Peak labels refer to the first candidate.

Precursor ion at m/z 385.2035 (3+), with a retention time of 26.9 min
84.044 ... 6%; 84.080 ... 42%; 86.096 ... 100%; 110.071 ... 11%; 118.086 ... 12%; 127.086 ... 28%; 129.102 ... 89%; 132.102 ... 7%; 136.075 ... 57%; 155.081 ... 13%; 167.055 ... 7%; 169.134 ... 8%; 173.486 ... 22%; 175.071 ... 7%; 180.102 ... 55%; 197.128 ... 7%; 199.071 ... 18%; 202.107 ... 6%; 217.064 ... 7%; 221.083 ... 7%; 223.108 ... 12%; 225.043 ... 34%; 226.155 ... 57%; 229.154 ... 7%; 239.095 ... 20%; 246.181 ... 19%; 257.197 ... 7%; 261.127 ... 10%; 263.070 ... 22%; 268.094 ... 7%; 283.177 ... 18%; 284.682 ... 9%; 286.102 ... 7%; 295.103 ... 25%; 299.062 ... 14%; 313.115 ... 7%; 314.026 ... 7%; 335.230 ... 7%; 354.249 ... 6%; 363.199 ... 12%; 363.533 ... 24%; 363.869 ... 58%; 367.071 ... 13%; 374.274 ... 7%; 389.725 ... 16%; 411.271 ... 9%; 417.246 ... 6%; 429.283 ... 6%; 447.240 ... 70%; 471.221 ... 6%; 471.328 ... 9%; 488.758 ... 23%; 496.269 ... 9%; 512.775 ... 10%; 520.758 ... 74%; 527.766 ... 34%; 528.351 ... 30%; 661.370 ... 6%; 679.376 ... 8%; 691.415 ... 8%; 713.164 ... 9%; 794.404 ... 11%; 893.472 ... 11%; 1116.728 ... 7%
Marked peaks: 118.09 -> y1 +V; 246.18 -> y2 +K; 374.27 -> y3 +K; 471.33 -> y4 +P; 528.35 -> y5 +G; 691.42 -> y6 +Y; 389.73 -> y7++ +S; 893.47 -> y8 +D; 447.24 -> y8++; 520.76 -> y9++ +M[Oxidation]; 261.13 -> b2 +LM[Oxidation]; 229.15 -> y2-NH3; 488.76 -> y9-CH4SO++; 197.13 -> b2-CH4SO; 363.87 -> precursor-CH4SO+++; 283.18 -> int. GPK; 354.25 -> int. PKK; 411.27 -> int. GPKK; 84.08 -> immonium K-NH3; 86.10 -> immonium L/I; 136.08 -> immonium Y
Best match: LM[Oxidation]DSYGPKKV (firm, 99%)
Mods: oxidation on M2 | Elemental formula: C51H84N12O16S | Monoisotopic mass: 1152.5849 Da | Error: +3.3 ppm | From protein: Fanconi anemia group I protein (FANCI, Q9NVI1) | Position in protein: 389-398 | Taxon: Homo sapiens | Measured neutral mass: 1152.589 Da | Order taken from the database: none

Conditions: This one is from Homo sapiens. Experimental condition: run type: fraction series; strain: SK-N-MC expressing HLA-A*02:01; material: cells; health: Ewing sarcoma; treatment: interferon gamma; dose: 100 IU/mL; time: 24 h; extract: HLA class I peptides (bb7.2 immunoprecipitation); fraction: 4. The peptides went into the measurement without being digested by a protease. Instrument = Orbitrap Fusion; fragmentation = HCD.